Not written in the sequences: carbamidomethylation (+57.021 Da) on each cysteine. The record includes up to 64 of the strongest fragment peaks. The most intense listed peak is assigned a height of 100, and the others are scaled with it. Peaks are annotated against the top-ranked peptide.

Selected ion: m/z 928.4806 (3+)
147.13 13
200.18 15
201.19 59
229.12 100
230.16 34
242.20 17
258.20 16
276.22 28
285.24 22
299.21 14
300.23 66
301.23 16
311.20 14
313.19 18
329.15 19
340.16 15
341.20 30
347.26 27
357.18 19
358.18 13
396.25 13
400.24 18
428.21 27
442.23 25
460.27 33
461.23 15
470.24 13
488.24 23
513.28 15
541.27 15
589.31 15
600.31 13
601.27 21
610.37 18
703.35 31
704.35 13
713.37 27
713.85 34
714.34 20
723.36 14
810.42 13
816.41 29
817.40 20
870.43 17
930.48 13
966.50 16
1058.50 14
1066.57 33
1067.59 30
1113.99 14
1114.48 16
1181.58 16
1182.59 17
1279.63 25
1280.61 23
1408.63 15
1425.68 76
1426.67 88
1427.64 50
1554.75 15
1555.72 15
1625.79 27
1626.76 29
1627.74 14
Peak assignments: 147.13 = y1; 276.22 = y2; 347.26 = y3; 460.27 = y4; 589.31 = y5; 703.35 = y6; 816.41 = y7; 1066.57 = y9; 1181.58 = y10; 1425.68 = y12; 713.85 = y12++; 1554.75 = y13; 1625.79 = y14; 1058.50 = y19++; 229.12 = b2; 300.23 = b3; 428.21 = b5; 541.27 = b6; 258.20 = y2-H2O; 329.15 = y3-H2O; 442.23 = y4-H2O; 1408.63 = y12-NH3; 810.42 = b9-NH3; 201.19 = a2; 400.24 = a5; 870.43 = a10 or y15++; 704.35 = y6 isotope; 1555.72 = y13 isotope; 1626.76 = y14 isotope
Possible sequences:
1) VEAAGIQTGAFLAEPFDHLINELAEK	99%
Formula: C126H195N31O40
Explained intensity: 53%
Bond coverage: 17 of 25
Protein: Allophycocyanin, beta subunit (Tery_3835, Q10XZ6)
Location: 142-167
Organism: Trichodesmium erythraeum
Observed mass: 2782.420 Da
Residues the ladder does not order: V1-E2, A4-G5, T8-L12, P15-F16, H18-L19

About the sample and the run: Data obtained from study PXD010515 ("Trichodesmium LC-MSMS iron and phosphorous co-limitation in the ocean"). Sample from Trichodesmium erythraeum IMS101. Sample conditions: strain: IMS101. The peptides come from proteins digested with trypsin. Analysis was carried out on Orbitrap Fusion. Fragment masses are of low resolution, good to about 0.5 m/z.